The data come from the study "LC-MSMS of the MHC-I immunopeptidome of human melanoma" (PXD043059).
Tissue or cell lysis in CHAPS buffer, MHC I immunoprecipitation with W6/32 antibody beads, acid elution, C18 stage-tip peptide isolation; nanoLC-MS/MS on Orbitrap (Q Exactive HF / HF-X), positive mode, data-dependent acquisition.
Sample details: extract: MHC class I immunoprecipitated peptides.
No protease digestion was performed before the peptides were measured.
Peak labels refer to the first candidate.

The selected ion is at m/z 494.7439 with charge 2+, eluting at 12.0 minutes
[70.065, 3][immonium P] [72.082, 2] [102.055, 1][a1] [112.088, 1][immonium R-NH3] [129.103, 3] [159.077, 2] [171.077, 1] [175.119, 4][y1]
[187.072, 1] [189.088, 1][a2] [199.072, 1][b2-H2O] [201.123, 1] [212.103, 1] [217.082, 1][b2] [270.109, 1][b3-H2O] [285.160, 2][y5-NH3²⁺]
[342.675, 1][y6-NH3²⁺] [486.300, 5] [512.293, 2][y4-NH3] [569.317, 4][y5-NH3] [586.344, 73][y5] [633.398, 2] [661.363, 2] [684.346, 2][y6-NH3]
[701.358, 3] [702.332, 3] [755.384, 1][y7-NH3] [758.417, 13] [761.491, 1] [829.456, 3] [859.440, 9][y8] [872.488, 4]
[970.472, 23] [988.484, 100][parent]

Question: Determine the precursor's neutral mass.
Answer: Taking the proton mass 1.00728 off the m/z and then multiplying by 2 gives 987.473 Da.

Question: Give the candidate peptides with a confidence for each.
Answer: ESADGPRTR
Estimated probability: 99%